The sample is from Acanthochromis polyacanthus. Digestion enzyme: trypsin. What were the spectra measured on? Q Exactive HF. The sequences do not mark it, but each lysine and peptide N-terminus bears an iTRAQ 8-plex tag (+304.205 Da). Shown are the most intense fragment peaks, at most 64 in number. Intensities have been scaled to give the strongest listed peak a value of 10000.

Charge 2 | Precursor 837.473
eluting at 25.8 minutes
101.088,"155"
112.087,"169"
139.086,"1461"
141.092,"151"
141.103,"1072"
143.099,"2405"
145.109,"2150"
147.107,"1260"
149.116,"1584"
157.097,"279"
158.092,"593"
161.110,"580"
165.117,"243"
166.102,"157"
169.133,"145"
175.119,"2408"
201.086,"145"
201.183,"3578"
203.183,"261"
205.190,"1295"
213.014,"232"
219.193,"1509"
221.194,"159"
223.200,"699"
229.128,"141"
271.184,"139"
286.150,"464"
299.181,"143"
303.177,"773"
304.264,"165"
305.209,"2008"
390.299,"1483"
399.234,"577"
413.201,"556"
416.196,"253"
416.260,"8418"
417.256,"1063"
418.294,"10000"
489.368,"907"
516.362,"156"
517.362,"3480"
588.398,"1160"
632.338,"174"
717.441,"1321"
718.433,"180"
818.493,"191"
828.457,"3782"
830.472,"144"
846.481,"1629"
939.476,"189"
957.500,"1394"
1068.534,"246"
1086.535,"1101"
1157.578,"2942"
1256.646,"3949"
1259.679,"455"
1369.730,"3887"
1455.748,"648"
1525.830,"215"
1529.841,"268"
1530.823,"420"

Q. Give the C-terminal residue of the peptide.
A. Residue: arginine (R).

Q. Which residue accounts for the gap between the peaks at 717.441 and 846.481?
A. They sit 129.040 apart, and that matches glutamate (E) (residue mass 129.043).

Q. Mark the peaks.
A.
y1: 175.119
y3: 303.177
y4: 416.260
y6: 632.338
y8: 828.457
y9: 957.500
y10: 1086.535
y11: 1157.578
y12: 1256.646
b1: 418.294
b2: 517.362
b3: 588.398
b4: 717.441
b5: 846.481
y1-NH3: 158.092
y2-NH3: 229.128
y3-NH3: 286.150
y4-NH3: 399.234
y9-H2O: 939.476
y10-H2O: 1068.534
a1: 390.299
a2: 489.368
a5: 818.493
internal AE: 201.086
internal PVTD: 413.201
Imm-R-NH3: 112.087

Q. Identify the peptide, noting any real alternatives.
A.
1) LVAEEPVTDIGAR (secure, 99%)

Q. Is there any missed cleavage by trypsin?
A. Missed sites: 0.

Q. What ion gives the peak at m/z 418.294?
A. m/z 418.294 is identified as b1, representing the first residue (L), charge 1+.